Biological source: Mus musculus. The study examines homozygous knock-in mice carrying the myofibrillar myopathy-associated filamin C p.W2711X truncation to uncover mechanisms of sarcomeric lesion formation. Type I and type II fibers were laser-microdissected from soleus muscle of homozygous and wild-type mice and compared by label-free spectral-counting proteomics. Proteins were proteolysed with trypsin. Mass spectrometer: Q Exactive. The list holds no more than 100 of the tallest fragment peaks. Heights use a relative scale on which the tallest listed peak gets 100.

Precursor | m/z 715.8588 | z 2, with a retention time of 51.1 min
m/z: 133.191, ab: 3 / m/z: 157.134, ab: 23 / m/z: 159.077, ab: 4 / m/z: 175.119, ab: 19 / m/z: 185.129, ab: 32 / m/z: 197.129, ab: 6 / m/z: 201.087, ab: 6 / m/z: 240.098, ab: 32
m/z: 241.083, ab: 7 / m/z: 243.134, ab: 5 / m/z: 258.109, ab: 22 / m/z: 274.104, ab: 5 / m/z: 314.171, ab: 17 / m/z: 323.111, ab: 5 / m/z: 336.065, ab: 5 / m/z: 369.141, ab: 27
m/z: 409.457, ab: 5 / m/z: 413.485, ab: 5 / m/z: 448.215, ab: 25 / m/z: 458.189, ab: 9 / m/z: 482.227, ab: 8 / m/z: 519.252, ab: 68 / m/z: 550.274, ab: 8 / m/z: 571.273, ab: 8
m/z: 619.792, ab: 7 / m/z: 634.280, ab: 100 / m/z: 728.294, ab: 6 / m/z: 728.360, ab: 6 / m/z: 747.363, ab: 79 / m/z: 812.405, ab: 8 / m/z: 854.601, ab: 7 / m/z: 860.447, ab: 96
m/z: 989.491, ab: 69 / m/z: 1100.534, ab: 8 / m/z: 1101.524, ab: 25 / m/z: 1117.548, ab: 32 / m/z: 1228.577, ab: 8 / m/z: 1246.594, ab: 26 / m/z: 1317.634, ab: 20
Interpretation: IAEQELLDASE[+57.0215]R
Probability correct: 0.75
Ion assignments:
  157.134 a2
  159.077 int AS
  175.119 y1
  185.129 b2
  201.087 int AE
  240.098 int EQ-18
  243.134 int EL
  258.109 int EQ
  274.104 int SE[+57.0215]
  314.171 b3
  448.215 y3
  458.189 int AEQE
  519.252 y4
  550.274 y9-18^2
  571.273 b5
  634.280 y5
  747.363 y6
  860.447 y7
  989.491 y8
  1117.548 y9
  1228.577 y10-18
  1246.594 y10
  1317.634 y11